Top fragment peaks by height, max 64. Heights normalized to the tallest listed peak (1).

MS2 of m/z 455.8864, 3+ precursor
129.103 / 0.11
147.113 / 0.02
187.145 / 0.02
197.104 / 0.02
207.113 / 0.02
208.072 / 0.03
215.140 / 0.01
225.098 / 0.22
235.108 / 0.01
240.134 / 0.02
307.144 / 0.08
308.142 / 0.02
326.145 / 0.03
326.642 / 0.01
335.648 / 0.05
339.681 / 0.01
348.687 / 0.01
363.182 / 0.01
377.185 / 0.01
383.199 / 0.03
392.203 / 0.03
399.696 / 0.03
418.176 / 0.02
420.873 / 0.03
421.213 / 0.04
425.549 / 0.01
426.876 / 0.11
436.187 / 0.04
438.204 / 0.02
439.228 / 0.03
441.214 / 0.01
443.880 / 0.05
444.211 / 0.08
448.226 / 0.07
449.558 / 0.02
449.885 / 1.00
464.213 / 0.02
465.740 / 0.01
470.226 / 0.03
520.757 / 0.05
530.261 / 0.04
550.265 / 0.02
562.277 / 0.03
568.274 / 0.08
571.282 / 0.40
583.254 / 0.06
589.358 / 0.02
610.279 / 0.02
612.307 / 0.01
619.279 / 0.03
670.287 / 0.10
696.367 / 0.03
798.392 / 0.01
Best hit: SHTLEKSFEC[+57.0215]K
Confidence: 99%
Theoretical neutral mass: 1364.6395 Da; Error: -1.5 ppm; Intensity explained: 85%; Backbone bonds with an ion: 10 of 10; Neutral mass: 1364.637 Da
Assigned peaks: 129.10 [y1-H2O], 147.11 [y1], 187.15 [internal TL-CO], 197.10 [a2], 207.11 [internal SF-CO], 215.14 [internal TL], 225.10 [b2], 235.11 [internal SF], 307.14 [y2], 326.15 [b3], 326.64 [y5-H2O++], 335.65 [y5++], 339.68 [b6-H2O++], 348.69 [b6++], 383.20 [b7-H2O++], 392.20 [b7++], 399.70 [y6++], 418.18 [y3-H2O], 426.88 [y10+++], 436.19 [y3], 439.23 [b4], 449.89 [parent-H2O+++], 464.21 [y7++], 465.74 [b8++], 520.76 [y8++], 530.26 [b9++], 550.27 [b5-H2O], 562.28 [y9-H2O++], 568.27 [b5], 571.28 [y9++], 583.25 [y4], 610.28 [b10++], 670.29 [y5], 696.37 [b6], 798.39 [y6]

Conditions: Sample conditions: run type: standard. The peptide ions were fragmented by HCD. The peptides are synthetic standards.